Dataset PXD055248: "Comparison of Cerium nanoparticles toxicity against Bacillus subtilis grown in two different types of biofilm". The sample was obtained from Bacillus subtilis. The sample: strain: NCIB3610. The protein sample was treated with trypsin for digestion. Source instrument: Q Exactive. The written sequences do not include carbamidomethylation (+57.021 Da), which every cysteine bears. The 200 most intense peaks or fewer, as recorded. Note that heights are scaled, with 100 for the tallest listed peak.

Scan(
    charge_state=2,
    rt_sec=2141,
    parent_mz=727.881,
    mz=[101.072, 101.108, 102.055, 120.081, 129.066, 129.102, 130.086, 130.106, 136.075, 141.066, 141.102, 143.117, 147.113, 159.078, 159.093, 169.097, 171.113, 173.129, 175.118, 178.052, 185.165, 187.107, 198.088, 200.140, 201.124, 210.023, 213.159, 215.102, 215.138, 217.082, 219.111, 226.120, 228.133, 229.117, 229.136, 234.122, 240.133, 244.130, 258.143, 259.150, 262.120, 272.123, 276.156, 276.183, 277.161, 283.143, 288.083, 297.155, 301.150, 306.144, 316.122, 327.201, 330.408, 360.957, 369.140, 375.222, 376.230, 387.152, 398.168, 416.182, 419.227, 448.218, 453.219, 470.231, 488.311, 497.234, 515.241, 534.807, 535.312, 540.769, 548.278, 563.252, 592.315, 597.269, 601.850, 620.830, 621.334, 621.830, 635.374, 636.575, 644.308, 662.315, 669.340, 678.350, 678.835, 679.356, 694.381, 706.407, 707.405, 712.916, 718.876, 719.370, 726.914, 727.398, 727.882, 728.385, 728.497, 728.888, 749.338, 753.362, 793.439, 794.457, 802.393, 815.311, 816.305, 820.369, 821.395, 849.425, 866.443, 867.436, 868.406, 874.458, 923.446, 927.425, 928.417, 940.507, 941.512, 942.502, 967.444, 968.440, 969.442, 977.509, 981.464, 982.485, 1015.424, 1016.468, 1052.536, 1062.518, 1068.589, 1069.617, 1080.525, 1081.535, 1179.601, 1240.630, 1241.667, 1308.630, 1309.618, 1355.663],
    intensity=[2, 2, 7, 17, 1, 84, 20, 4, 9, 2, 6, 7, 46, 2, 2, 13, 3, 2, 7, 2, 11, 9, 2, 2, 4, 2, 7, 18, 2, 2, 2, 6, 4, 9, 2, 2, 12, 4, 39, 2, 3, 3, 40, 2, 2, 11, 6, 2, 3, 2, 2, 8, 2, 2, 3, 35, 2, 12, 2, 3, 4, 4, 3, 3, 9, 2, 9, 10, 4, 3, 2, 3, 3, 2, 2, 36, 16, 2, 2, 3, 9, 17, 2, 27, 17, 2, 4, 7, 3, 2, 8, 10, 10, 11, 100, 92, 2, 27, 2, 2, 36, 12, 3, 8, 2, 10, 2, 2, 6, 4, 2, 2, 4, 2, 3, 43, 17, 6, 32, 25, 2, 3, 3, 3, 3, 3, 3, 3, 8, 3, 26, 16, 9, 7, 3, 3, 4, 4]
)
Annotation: y1 +K at 147.113 | y2 +E at 276.156 | y3 +V at 375.222 | y4 +I at 488.311 | y5 +F at 635.374 | y6 +A at 706.407 | y7 +S at 793.439 | y8 +F at 940.507 | y9 +K at 1068.589 | y9 2+ at 534.807 | y10 2+ +D at 592.315 | y11 +G at 1240.630 | y11 2+ at 620.830 | y12 +D at 1355.663 | y12 2+ at 678.350 | b2 +VD at 215.102 | b3 +G at 272.123 | b4 +D at 387.152 | b5 +K at 515.241 | b6 +F at 662.315 | b7 +S at 749.338 | b8 +A at 820.369 | b9 +F at 967.444 | b10 +I at 1080.525 | b10 2+ at 540.769 | b11 +V at 1179.601 | b12 +E at 1308.630 | y1-H2O at 129.102 | y1-NH3 at 130.086 | y2-H2O at 258.143 | y12-H2O 2+ at 669.340 | b4-H2O at 369.140 | b5-H2O at 497.234 | b6-H2O at 644.308 | b10-H2O at 1062.518 | a2 at 187.107 | a3 at 244.130 | a10 at 1052.536 | prec-H2O 2+ at 718.876 | prec-NH3 2+ at 719.370 | IV-CO internal at 185.165 | VE-CO internal at 201.124 | IV internal at 213.159 | AF internal at 219.111 | VE internal at 229.117 | DGD internal at 288.083 | GDK internal at 301.150 | FSA internal at 306.144 | SAFI internal at 419.227 | GDKF internal at 448.218 | K immonium at 101.108 | E immonium at 102.055 | F immonium at 120.081 | y1-H2O M+1 at 130.106 | y2 M+1 at 277.161 | y9 2+ M+1 at 535.312 | y11 2+ M+1 at 621.334 | y11 2+ M+2 at 621.830 | y6 M+1 at 707.405 | y8 M+1 at 941.512 | b9 M+1 at 968.440 | b9 M+2 at 969.442 | b10 M+1 at 1081.535
Interpretation: VDGDKFSAFIVEK
Match probability: 0.99
Alternatives: none
PTMs: none | Calculated monoisotopic mass: 1453.7453 Da | Explained intensity: 62% | Bond coverage: 12 of 12 | Protein: Probable acyl-CoA dehydrogenase (fadE, O32176) | Location: 199-211 | Measured neutral mass: 1453.747 Da | Residues the ladder does not order: none